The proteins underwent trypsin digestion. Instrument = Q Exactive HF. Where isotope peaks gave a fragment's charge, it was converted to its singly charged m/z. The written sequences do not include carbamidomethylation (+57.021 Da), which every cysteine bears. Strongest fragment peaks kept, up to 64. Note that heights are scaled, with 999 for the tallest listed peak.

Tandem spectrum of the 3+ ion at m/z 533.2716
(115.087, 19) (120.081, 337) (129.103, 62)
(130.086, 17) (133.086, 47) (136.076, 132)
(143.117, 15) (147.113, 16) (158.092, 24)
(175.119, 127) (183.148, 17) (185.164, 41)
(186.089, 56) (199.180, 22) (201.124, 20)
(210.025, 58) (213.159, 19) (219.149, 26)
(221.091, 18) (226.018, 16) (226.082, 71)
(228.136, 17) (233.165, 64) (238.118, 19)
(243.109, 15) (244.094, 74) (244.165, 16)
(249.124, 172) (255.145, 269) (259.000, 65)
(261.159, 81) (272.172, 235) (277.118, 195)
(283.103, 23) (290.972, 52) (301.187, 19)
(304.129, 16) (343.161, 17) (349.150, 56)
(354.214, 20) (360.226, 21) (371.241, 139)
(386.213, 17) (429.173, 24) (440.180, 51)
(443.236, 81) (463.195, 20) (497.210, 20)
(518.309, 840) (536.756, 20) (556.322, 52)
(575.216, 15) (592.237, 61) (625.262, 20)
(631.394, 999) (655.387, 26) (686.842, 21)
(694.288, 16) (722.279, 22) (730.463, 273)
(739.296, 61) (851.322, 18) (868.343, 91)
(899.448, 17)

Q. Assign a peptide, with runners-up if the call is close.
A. FEYGQNEVIFVPR (0.99)

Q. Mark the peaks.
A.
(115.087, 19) [unassigned] (120.081, 337) [F immonium] (129.103, 62) [unassigned]
(130.086, 17) [unassigned] (133.086, 47) [unassigned] (136.076, 132) [Y immonium]
(143.117, 15) [unassigned] (147.113, 16) [unassigned] (158.092, 24) [y(1)-NH3]
(175.119, 127) [y(1)] (183.148, 17) [unassigned] (185.164, 41) [int(VI-CO)]
(186.089, 56) [int(GQ)] (199.180, 22) [unassigned] (201.124, 20) [unassigned]
(210.025, 58) [unassigned] (213.159, 19) [int(VI)] (219.149, 26) [unassigned]
(221.091, 18) [int(YG)] (226.018, 16) [unassigned] (226.082, 71) [int(NE-H2O)]
(228.136, 17) [unassigned] (233.165, 64) [int(IF-CO)] (238.118, 19) [unassigned]
(243.109, 15) [int(QN)] (244.094, 74) [int(NE)] (244.165, 16) [unassigned]
(249.124, 172) [a(2)] (255.145, 269) [y(2)-NH3] (259.000, 65) [unassigned]
(261.159, 81) [int(IF)] (272.172, 235) [y(2)] (277.118, 195) [b(2)]
(283.103, 23) [unassigned] (290.972, 52) [unassigned] (301.187, 19) [unassigned]
(304.129, 16) [unassigned] (343.161, 17) [int(NEV)] (349.150, 56) [int(YGQ)]
(354.214, 20) [y(3)-NH3] (360.226, 21) [int(VIF)] (371.241, 139) [y(3)]
(386.213, 17) [unassigned] (429.173, 24) [int(GQNE)] (440.180, 51) [b(3)]
(443.236, 81) [unassigned] (463.195, 20) [int(YGQN)] (497.210, 20) [unassigned]
(518.309, 840) [y(4)] (536.756, 20) [unassigned] (556.322, 52) [unassigned]
(575.216, 15) [unassigned] (592.237, 61) [unassigned] (625.262, 20) [b(5)]
(631.394, 999) [y(5)] (655.387, 26) [unassigned] (686.842, 21) [unassigned]
(694.288, 16) [unassigned] (722.279, 22) [b(6)-NH3] (730.463, 273) [y(6)]
(739.296, 61) [unassigned] (851.322, 18) [b(7)-NH3] (868.343, 91) [b(7)]
(899.448, 17) [unassigned]

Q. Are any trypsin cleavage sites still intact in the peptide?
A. Missed sites: 0.

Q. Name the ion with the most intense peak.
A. Ion y(5) is the peak at m/z 631.394: the last 5 residues (IFVPR), charge 1+.

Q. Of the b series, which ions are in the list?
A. b2, b3, b5 and b7.